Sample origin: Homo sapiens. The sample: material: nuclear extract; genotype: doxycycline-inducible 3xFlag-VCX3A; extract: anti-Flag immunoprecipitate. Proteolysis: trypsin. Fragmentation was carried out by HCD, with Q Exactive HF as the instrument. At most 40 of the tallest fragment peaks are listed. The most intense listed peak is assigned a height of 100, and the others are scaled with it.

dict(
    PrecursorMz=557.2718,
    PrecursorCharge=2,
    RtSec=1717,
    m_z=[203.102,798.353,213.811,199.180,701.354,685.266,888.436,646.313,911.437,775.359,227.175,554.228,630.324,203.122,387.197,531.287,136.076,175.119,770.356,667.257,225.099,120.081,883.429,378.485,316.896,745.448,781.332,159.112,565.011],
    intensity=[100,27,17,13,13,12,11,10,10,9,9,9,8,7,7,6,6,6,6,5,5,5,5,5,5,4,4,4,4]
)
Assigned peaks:
y2	203.102
b8	798.353
internal LI-CO	199.180
b7	685.266
b9	911.437
internal LI	227.175
b6	554.228
a8	770.356
b7-H2O	667.257
b2	225.099
b8-NH3	781.332
First choice: HSAGNSMLIPS
Conf.: 0.99
Other possibilities: none close
Precursor error: +0.5 ppm | Intensity explained: 61% | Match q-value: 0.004 | From protein: FK506-binding protein 15 (FKBP15, Q5T1M5) | Location: 543-553 | Precursor neutral mass: 1112.529 Da | Stretches of unproven order: H1-S2, A3-S6, P10-S11